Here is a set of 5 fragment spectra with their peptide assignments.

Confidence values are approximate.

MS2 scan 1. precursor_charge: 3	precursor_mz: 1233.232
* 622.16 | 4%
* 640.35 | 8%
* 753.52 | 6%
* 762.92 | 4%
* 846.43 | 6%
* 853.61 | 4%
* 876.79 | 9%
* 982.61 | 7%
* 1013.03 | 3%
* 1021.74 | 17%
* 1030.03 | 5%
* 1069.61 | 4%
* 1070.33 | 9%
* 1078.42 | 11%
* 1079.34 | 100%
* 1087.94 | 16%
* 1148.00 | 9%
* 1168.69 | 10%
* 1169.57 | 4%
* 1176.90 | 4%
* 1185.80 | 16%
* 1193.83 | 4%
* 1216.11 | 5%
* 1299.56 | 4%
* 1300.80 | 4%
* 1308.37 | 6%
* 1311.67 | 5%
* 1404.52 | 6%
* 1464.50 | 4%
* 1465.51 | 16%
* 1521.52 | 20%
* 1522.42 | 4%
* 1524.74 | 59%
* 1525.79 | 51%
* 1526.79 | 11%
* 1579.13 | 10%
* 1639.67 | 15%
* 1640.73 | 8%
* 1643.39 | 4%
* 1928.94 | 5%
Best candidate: QEGVKDLPSESSAPTKDSSDDPQMWESSEVLYR, probability 90%
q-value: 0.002 | Order not fixed by the main ion series: Q1-E2, G3-K5, L7-E10, S11-A13, P14-D17, S18-D20, P22-M24, S27-R33
Fragment matches: 1524.74 (y12) | 1525.79 (y12 isotope) | 1521.52 (y27++) | 1185.80 (y20++) | 1087.94 (b21++) | 1639.67 (y13) | 1078.42 (b21-H2O++ or y18-NH3++) | 1168.69 (y9) | 1579.13 (y28++) | 1148.00 (y31+++) | 876.79 (b17-H2O++) | 1640.73 (y13 isotope) | 640.35 (b6-NH3) | 982.61 (y8) | 1308.37 (y23++) | 753.52 (b7-NH3) | 1928.94 (y16) | 1311.67 (b13-NH3) | 1030.03 (b20++) | 853.61 (y7) | 1169.57 (y9 isotope) | 762.92 (y12++)

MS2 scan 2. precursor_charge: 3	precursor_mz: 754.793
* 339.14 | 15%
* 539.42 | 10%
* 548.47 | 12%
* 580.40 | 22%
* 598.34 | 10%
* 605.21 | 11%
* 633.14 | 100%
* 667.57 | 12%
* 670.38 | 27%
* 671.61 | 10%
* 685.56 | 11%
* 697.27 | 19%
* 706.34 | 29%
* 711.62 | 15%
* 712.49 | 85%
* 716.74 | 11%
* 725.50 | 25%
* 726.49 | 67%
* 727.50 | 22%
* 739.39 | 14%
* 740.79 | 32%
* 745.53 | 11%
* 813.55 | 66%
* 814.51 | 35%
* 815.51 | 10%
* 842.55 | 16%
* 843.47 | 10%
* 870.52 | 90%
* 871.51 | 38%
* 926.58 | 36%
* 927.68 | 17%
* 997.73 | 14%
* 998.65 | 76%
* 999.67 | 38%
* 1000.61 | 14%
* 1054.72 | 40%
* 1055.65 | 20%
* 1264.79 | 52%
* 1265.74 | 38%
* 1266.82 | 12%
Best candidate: RTPTTLSIKPLGAISPVLNRK, probability 90%
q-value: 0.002 | Order not fixed by the main ion series: R1-L6, S7-I8, P16-R20
Fragment matches: 633.14 (y12++) | 870.52 (b8) | 998.65 (b9) | 726.49 (y6) | 813.55 (y7) | 1264.79 (y12) | 1054.72 (y10) | 871.51 (b8 isotope) | 999.67 (b9 isotope) | 926.58 (y8) | 814.51 (y7 isotope) | 706.34 (b20+++) | 670.38 (b6) | 725.50 (b14++) | 727.50 (y6 isotope) | 1055.65 (y10 isotope) | 927.68 (y8 isotope) | 842.55 (a8) | 739.39 (b7-H2O) | 997.73 (y9) | 548.47 (b10++) | 605.21 (b11++)

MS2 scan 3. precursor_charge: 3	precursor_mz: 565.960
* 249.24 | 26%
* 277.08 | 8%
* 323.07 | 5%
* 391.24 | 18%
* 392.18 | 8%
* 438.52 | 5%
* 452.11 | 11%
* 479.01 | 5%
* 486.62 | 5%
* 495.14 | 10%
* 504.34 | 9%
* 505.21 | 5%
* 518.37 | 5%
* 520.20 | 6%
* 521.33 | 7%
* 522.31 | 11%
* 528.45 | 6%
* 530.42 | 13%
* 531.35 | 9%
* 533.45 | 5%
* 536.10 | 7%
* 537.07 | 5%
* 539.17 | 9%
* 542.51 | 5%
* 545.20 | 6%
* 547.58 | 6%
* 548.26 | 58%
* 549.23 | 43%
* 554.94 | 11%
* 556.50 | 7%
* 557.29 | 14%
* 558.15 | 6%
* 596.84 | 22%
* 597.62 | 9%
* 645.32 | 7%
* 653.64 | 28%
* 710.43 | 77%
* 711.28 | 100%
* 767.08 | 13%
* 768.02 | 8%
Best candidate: YLNIALWC(cam)RDPFK, probability 90%
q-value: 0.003 | Order not fixed by the main ion series: N3-I4, A5-K13
Fragment matches: 710.43 (y11++) | 653.64 (y10++ or b10++) | 249.24 (a2) | 596.84 (y9++) | 391.24 (y3 or b3) | 557.29 (b5-H2O) | 767.08 (y12++) | 504.34 (b4) | 558.15 (b5-H2O isotope)

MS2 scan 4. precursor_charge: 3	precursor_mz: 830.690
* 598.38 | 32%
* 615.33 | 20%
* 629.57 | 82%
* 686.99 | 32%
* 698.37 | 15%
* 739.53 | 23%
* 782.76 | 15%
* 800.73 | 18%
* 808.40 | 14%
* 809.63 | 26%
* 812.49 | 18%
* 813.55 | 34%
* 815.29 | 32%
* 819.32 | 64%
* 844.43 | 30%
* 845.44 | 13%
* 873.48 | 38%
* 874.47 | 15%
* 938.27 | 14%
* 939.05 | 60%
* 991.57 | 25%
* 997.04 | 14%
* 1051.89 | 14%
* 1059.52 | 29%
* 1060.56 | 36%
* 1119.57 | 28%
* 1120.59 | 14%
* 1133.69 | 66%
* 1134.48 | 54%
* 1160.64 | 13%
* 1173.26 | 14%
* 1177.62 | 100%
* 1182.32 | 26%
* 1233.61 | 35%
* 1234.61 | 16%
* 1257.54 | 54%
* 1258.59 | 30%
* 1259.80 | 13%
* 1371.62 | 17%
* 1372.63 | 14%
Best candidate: HSFQDTQFQNPTWC(cam)DYC(cam)KK, probability 99%
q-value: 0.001 | Order not fixed by the main ion series: H1-S2, F3-D5, T6-Q7, C14-D15, Y16-K19
Fragment matches: 629.57 (y9++) | 1133.69 (y17++) | 1257.54 (y9) | 873.48 (y6) | 1233.61 (b10) | 598.38 (y4) | 1258.59 (y9 isotope) | 844.43 (b7) | 1059.52 (y7) | 1119.57 (b9) | 809.63 (b13++) | 991.57 (b8) | 615.33 (b5) | 1371.62 (y10) | 1234.61 (b10 isotope) | 698.37 (b6-H2O) | 874.47 (y6 isotope) | 1372.63 (y10 isotope) | 1120.59 (b9 isotope) | 845.44 (b7 isotope) | 1160.64 (y8)

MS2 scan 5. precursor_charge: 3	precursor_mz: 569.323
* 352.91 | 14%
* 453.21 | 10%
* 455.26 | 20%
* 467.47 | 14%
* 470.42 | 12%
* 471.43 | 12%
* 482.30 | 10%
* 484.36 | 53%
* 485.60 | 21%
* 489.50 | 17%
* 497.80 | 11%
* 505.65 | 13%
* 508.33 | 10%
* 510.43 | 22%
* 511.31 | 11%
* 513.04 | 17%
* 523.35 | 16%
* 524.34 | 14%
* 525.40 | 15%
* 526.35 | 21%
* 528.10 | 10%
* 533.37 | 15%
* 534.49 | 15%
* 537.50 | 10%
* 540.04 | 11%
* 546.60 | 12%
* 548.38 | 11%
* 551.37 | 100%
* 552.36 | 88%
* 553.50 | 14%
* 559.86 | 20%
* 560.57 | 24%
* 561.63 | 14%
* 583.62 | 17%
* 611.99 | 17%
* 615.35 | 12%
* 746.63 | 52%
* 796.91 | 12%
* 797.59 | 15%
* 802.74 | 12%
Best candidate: ITDFEFKELVVLPR, probability 90%
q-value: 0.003 | Order not fixed by the main ion series: D3-F4, E5-E8, L9-V10, V11-R14
Fragment matches: 484.36 (y4) | 746.63 (y12++) | 611.99 (b10++) | 505.65 (b8++) | 615.35 (y10++) | 796.91 (y13++)

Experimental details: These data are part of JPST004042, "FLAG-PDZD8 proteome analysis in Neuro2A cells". The analysed material came from Mus musculus. FLAG immunoprecipitation from whole cell extracts, SDS-PAGE with silver staining, in-gel digestion implied, shotgun LC-MS/MS on an LTQ Orbitrap. The protease used was trypsin. Run on LTQ Orbitrap. Expect fragment mass errors of up to 0.5 m/z.